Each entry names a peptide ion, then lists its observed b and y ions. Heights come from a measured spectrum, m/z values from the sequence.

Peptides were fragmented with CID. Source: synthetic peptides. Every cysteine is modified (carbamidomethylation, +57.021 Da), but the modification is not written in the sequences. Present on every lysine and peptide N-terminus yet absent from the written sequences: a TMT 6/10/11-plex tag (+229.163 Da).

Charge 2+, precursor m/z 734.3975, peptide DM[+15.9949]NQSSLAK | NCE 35
345.197 | 0.500 b1
376.276 | 1.000 y1
447.313 | 0.500 y2
647.429 | 0.500 y4
1092.519 | 0.500 b8

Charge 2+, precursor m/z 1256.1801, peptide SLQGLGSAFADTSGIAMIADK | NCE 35
376.276 | 0.370 y1
430.286 | 0.130 b2
491.303 | 0.140 y2
558.345 | 0.300 b3
562.340 | 0.300 y3
615.366 | 0.290 b4
618.347 | 0.010 y10 2+
675.424 | 0.200 y4
711.379 | 0.020 y12 2+
728.450 | 0.430 b5
784.913 | 0.040 y13 2+
785.472 | 0.280 b6
806.464 | 0.270 y5
820.432 | 0.020 y14 2+
863.948 | 0.030 y15 2+
872.504 | 0.350 b7
877.501 | 0.420 y6
892.458 | 0.020 y16 2+
943.541 | 0.430 b8
949.001 | 0.040 y17 2+
977.511 | 0.020 y18 2+
990.586 | 0.120 y7
1041.541 | 0.020 y19 2+
1047.607 | 0.300 y8
1090.609 | 0.500 b9
1134.639 | 0.260 y9
1161.646 | 0.340 b10
1235.687 | 0.870 y10
1276.673 | 1.000 b11
1350.714 | 0.310 y11
1377.721 | 0.110 b12
1421.751 | 0.330 y12
1464.753 | 0.100 b13
1521.775 | 0.130 b14
1568.819 | 0.340 y13
1634.859 | 0.270 b15
1639.856 | 0.180 y14
1705.896 | 0.170 b16
1726.888 | 0.120 y15
1783.910 | 0.340 y16
1836.936 | 0.170 b17
1896.994 | 0.050 y17
1950.020 | 0.130 b18
1954.015 | 0.160 y18

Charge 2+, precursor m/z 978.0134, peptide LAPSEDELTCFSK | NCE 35
343.254 | 0.270 b1
376.276 | 0.080 y1
414.291 | 0.480 b2
463.308 | 0.120 y2
511.344 | 0.010 b3
598.376 | 0.030 b4
610.376 | 0.120 y3
727.419 | 0.120 b5
770.407 | 0.190 y4
771.371 | 0.110 y11 2+
806.890 | 0.080 y12 2+
842.446 | 0.520 b6
871.455 | 0.250 y5
971.488 | 0.020 b7
984.539 | 0.100 y6
1084.572 | 0.110 b8
1113.581 | 0.500 y7
1185.620 | 0.070 b9
1228.608 | 0.160 y8
1345.651 | 0.040 b10
1357.651 | 0.040 y9
1444.683 | 0.060 y10
1492.719 | 0.070 b11
1541.735 | 1.000 y11
1579.751 | 0.060 b12
1612.773 | 0.370 y12

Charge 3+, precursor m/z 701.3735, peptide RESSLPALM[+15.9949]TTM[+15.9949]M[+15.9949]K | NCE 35
301.677 | 0.067 b3 2+
335.677 | 0.133 y3 2+
376.276 | 0.333 y1
386.271 | 0.133 b1
401.735 | 0.200 b5 2+
436.725 | 0.133 y5 2+
450.261 | 0.067 b6 2+
485.780 | 0.467 b7 2+
510.242 | 0.133 y6 2+
515.314 | 0.067 b2
523.311 | 0.333 y2
542.322 | 1.000 b8 2+
566.784 | 0.067 y7 2+
615.839 | 1.000 b9 2+
650.829 | 0.667 y9 2+
666.363 | 0.933 b10 2+
670.347 | 0.600 y3
689.378 | 0.267 b4
707.371 | 0.333 y10 2+
716.887 | 0.533 b11 2+
771.394 | 0.267 y4
790.405 | 0.267 b12 2+
802.462 | 0.533 b5
863.922 | 0.133 b13 2+
872.442 | 0.400 y5
970.552 | 0.200 b7
1019.477 | 0.133 y6
1083.636 | 0.200 b8
1230.671 | 0.133 b9

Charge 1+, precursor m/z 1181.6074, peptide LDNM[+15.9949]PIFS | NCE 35
343.254 | 0.030 b1
458.281 | 0.570 b2
463.255 | 0.030 y4
572.324 | 0.430 b3
719.360 | 0.530 b4
724.333 | 0.010 y6
816.412 | 0.050 b5
839.360 | 0.030 y7
929.496 | 0.410 b6
1076.565 | 1.000 b7

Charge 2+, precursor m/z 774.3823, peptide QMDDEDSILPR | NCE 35
272.172 | 0.050 y2
358.229 | 0.110 b1
385.256 | 0.040 y3
472.738 | 0.010 y8 2+
489.269 | 0.070 b2
498.340 | 0.020 y4
585.372 | 1.000 y5
604.296 | 0.440 b3
700.399 | 0.130 y6
719.323 | 0.450 b4
829.441 | 0.400 y7
848.366 | 0.090 b5
944.468 | 0.370 y8
963.393 | 0.880 b6
1050.425 | 0.100 b7
1059.495 | 0.090 y9
1163.509 | 0.110 b8
1190.536 | 0.130 y10
1276.593 | 0.150 b9
1373.646 | 0.050 b10

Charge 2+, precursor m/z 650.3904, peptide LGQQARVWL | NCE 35
318.181 | 0.042 y2
343.254 | 0.188 b1
400.276 | 0.062 b2
417.250 | 0.021 y3
442.269 | 0.646 b6 2+
491.803 | 0.229 b7 2+
528.334 | 0.188 b3
573.351 | 0.042 y4
584.843 | 1.000 b8 2+
644.388 | 0.062 y5
656.393 | 0.146 b4
727.430 | 0.104 b5
772.446 | 0.083 y6
883.531 | 0.042 b6
900.505 | 0.062 y7
957.526 | 0.500 y8
982.600 | 0.042 b7

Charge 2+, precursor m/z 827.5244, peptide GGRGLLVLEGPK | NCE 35
376.276 | 0.435 y1
473.328 | 0.261 y2
500.314 | 0.087 b3
530.350 | 0.935 y3
549.360 | 0.043 y8 2+
557.336 | 0.022 b4
562.853 | 0.239 b9 2+
591.364 | 0.065 b10 2+
639.890 | 0.109 b11 2+
655.922 | 0.043 y10 2+
659.393 | 0.174 y4
670.420 | 0.065 b5
772.477 | 0.348 y5
783.504 | 0.152 b6
871.545 | 0.109 y6
882.572 | 0.196 b7
984.629 | 0.087 y7
995.656 | 0.196 b8
1097.713 | 0.065 y8
1124.699 | 1.000 b9
1154.735 | 0.283 y9
1181.720 | 0.174 b10
1278.773 | 0.109 b11

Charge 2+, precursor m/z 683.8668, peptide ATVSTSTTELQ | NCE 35
260.160 | 0.235 y2
301.207 | 0.012 b1
389.203 | 0.049 y3
402.255 | 0.025 b2
490.251 | 0.086 y4
501.323 | 0.185 b3
588.355 | 0.086 b4
591.298 | 0.062 y5
689.403 | 0.049 b5
776.435 | 0.123 b6
779.378 | 0.037 y7
866.410 | 0.136 y8
877.483 | 0.222 b7
978.531 | 0.173 b8
1066.526 | 0.012 y10
1107.573 | 0.889 b9
1220.657 | 1.000 b10

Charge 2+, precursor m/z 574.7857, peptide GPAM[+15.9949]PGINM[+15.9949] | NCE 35
166.053 | 0.030 y1
280.096 | 0.310 y2
287.192 | 0.010 b1
393.180 | 0.030 y3
450.202 | 0.030 y4
455.282 | 0.120 b3
547.254 | 0.940 y5
602.317 | 1.000 b4
694.290 | 0.110 y6
756.391 | 0.050 b6
862.380 | 0.010 y8
869.475 | 0.700 b7
983.518 | 0.240 b8